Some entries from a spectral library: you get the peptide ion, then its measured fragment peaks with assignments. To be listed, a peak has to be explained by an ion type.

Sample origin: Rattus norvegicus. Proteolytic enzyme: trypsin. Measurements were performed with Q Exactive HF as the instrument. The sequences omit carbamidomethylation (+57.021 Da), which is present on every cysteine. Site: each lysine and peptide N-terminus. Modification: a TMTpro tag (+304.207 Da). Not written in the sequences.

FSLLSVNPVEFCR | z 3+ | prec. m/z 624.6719
(120.081, 85) = imm. F;(159.113, 85) = SV-CO internal;(169.133, 109) = PV-CO internal;(175.119, 75) = y1;(183.113, 54) = SL-H2O internal;(187.107, 41) = SV internal;(197.128, 49) = PV internal;(201.123, 45) = SL internal;(318.123, 55) = y2-NH3;(326.171, 49) = PVE internal;
(335.150, 45) = y2;(452.282, 95) = b1;(465.191, 36) = y3-NH3;(482.218, 142) = y3;(521.304, 95) = b2-H2O;(539.314, 342) = b2;(593.250, 56) = y4-H2O;(611.260, 270) = y4;(634.388, 117) = b3-H2O;(652.399, 748) = b3;
(710.329, 188) = y5;(737.489, 35) = a4;(765.482, 338) = b4;(790.355, 57) = y6-NH3;(807.381, 999) = y6;(824.519, 39) = a5;(834.504, 539) = b5-H2O;(852.514, 353) = b5;(904.397, 70) = y7-NH3;(921.424, 394) = y7;
(933.572, 53) = b6-H2O;(1020.493, 60) = y8;(1065.626, 44) = b7;(1107.525, 100) = y9
Confidence: 0.99

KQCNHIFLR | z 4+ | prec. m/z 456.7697
(110.071, 999) = imm. H;(120.081, 82) = imm. F;(175.119, 437) = y1;(271.176, 97) = y2-NH3;(288.202, 122) = y2;(305.214, 112) = intact tag;(435.271, 819) = y3;(548.356, 715) = y4;(685.414, 384) = y5;(737.516, 244) = b1;
(799.457, 141) = y6;(865.574, 249) = b2;(959.488, 163) = y7;(997.611, 85) = a3;(1025.605, 194) = b3;(1070.521, 106) = y8-NH3;(1087.546, 226) = y8;(1111.657, 191) = a4;(1139.648, 714) = b4;(1248.712, 333) = a5;
(1259.681, 144) = b5-NH3;(1276.707, 244) = b5;(1824.054, 184) = precursor
Confidence: 0.99

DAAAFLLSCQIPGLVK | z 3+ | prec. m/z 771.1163
(120.081, 147) = imm. F;(155.081, 86) = PG internal;(248.070, 64) = SC internal;(268.166, 88) = IPG internal;(289.096, 89) = CQ internal;(305.214, 18) = intact tag;(367.234, 23) = PGLV internal;(376.128, 72) = SCQ internal;(420.241, 29) = b1;(451.320, 294) = y1;
(489.212, 27) = LSCQ internal;(491.279, 21) = b2;(550.388, 198) = y2;(562.315, 71) = b3;(633.352, 295) = b4;(663.472, 55) = y3;(720.494, 115) = y4;(752.426, 32) = a5;(780.421, 772) = b5;(817.546, 999) = y5;
(865.509, 26) = a6;(893.504, 715) = b6;(930.630, 41) = y6;(1006.589, 313) = b7;(1075.611, 85) = b8-H2O;(1093.621, 131) = b8;(1235.640, 25) = b9-H2O;(1381.709, 50) = b10;(1494.793, 48) = b11
Confidence: 0.99